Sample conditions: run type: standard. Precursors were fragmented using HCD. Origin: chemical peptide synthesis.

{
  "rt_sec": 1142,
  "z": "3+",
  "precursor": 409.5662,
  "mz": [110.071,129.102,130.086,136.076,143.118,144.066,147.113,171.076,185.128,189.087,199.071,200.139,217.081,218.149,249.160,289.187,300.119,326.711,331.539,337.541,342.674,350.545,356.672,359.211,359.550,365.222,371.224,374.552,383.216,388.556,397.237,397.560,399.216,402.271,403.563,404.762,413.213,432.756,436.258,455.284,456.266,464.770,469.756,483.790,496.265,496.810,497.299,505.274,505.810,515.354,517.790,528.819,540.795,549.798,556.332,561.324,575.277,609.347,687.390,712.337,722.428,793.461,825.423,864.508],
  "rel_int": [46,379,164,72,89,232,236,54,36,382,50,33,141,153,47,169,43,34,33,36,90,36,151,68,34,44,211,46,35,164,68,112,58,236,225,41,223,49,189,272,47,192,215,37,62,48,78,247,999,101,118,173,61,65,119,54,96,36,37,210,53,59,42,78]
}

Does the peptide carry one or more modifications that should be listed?
None.

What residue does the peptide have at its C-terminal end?
K = lysine.

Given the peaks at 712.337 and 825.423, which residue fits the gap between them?
Between the peaks lies a gap of 113.086, matching leucine or isoleucine (L/I), for which the residue mass is 113.084.

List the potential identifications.
DTTTRHLLAAK
Probability: 0.99
Lower-ranked matches: n/a

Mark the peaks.
147.113 is y1; 218.149 is y2; 289.187 is y3; 402.271 is y4; 515.354 is y5; 326.711 is y6 2+; 404.762 is y7 2+; 455.284 is y8 2+; 505.810 is y9 2+; 337.541 is y9 3+; 556.332 is y10 2+; 371.224 is y10 3+; 217.081 is b2; 575.277 is b5; 712.337 is b6; 356.672 is b6 2+; 825.423 is b7; 413.213 is b7 2+; 469.756 is b8 2+; 505.274 is b9 2+; 540.795 is b10 2+; 129.102 is y1-H2O; 130.086 is y1-NH3; 200.139 is y2-H2O; 497.299 is y9-NH3 2+; 199.071 is b2-H2O; 300.119 is b3-H2O; 496.265 is b9-H2O 2+; 189.087 is a2; 403.563 is prec-H2O 3+; 185.128 is internal LA; 110.071 is imm H